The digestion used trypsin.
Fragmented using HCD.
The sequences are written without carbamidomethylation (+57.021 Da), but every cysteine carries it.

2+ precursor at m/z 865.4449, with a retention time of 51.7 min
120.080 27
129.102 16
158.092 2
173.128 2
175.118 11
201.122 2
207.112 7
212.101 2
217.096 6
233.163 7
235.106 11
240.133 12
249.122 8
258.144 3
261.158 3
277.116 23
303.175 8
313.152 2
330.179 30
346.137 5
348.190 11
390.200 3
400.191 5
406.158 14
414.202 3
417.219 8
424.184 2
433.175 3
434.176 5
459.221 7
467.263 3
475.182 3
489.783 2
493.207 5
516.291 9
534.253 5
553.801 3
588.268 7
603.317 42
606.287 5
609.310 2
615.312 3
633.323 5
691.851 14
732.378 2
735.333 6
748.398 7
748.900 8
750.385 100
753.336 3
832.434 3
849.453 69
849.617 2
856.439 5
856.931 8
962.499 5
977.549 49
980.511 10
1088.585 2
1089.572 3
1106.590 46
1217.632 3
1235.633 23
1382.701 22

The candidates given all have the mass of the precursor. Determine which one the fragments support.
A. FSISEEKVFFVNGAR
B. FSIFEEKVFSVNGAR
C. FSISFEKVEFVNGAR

Select B (FSIFEEKVFSVNGAR).

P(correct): 99%
Fragment annotation: {"y1": 175.118, "y3": 303.175, "y4": 417.219, "y5": 516.291, "y6": 603.317, "y7": 750.385, "y8": 849.453, "y9": 977.549, "y10": 1106.590, "y10 2+": 553.801, "y11": 1235.633, "y12": 1382.701, "y12 2+": 691.851, "y13 2+": 748.398, "b2": 235.106, "b3": 348.190, "b6": 753.336, "b8": 980.511, "y1-NH3": 158.092, "y4-NH3": 400.191, "y7-H2O": 732.378, "y8-NH3": 832.434, "y10-H2O": 1088.585, "y10-NH3": 1089.572, "y11-H2O": 1217.632, "y11-H2O 2+": 609.310, "b2-H2O": 217.096, "b3-H2O": 330.179, "b5-H2O": 606.287, "b6-H2O": 735.333, "b8-H2O": 962.499, "a2": 207.112, "precursor-H2O 2+": 856.439, "precursor-NH3 2+": 856.931, "int. SI-CO": 173.128, "int. SI": 201.122, "int. IF-CO": 233.163, "int. EK-H2O": 240.133, "int. FE-CO": 249.122, "int. EK": 258.144, "int. IF": 261.158, "int. FE": 277.116, "int. IFE": 390.200, "int. FEE": 406.158, "int. FEEK": 534.253, "F immonium": 120.080, "y13 2+ isotope": 748.900}